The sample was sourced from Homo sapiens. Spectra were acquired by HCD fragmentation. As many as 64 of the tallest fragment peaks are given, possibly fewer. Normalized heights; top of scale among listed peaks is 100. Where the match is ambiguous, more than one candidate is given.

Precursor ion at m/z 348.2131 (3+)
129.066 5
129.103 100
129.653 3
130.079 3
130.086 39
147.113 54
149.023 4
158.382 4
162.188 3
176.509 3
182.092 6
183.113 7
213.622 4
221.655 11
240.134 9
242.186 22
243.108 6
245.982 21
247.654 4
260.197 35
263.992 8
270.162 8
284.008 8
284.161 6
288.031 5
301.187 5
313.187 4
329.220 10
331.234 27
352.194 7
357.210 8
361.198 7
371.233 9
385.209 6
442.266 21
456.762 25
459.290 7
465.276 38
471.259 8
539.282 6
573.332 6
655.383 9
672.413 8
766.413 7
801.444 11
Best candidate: IKEVNQALK (confident, 99%)
PTMs: none | Chemical formula: C46H83N13O14 | Calculated monoisotopic mass: 1041.6182 Da | Precursor mass error: -0.7 ppm | Share of listed intensity explained: 73% | Cleavages seen: 8 of 8 | Protein: RUN and FYVE domain-containing protein 1 (RUFY1, Q96T51) | Observed mass: 1041.617 Da | Order taken from the database: none
Identified fragments:
y1: 147.113
y2: 260.197
y3: 331.234
y4: 459.290
y5: 573.332
y6: 672.413
y7: 801.444
y8++: 465.276
b2: 242.186
b3: 371.233
y1-H2O: 129.103
y1-NH3: 130.086
y4-NH3: 442.266
y6-NH3: 655.383
y8-NH3++: 456.762
b5-NH3++: 284.161
b7-NH3: 766.413
internal NQ: 243.108
internal QAL: 313.187
internal KEVN: 471.259